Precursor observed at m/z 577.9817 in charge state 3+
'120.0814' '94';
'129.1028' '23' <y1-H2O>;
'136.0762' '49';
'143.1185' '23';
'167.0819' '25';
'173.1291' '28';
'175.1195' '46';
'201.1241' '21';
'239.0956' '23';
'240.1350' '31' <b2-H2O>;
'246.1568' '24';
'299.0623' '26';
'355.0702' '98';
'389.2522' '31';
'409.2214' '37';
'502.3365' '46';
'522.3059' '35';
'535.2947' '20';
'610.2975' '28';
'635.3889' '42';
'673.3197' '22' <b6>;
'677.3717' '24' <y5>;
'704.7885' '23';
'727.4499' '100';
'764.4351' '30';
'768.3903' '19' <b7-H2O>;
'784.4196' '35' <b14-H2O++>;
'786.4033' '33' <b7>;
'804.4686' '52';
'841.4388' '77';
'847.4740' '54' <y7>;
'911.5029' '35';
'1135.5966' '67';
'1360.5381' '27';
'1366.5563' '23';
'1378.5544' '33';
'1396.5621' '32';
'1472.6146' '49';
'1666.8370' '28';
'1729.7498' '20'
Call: EKGTEQLVGLVMK[+43.0058]EK
Confidence: 25%
Other possibilities: EKGTEQLVGLVMKEK[+43.0058] (5%)
The peaks do not settle the modification site.
Precursor neutral mass: 1730.923 Da

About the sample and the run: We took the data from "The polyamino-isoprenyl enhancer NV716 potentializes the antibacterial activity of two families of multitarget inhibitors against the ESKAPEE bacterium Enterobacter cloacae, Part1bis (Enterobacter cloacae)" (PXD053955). The origin of the sample is Enterobacter cloacae. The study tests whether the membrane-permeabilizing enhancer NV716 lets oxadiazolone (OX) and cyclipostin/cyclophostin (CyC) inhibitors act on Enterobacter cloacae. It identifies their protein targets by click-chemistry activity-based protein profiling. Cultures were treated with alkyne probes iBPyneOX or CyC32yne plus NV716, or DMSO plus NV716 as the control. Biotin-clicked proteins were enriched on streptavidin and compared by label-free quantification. Conditions of this sample: strain: ATCC 23355; material: cell lysate; extract: streptavidin enrichment of click-labelled proteins. Protein digestion was performed with trypsin. The instrument in this experiment was Q Exactive Plus. Charge deconvolution was applied to those fragments whose charge was readable.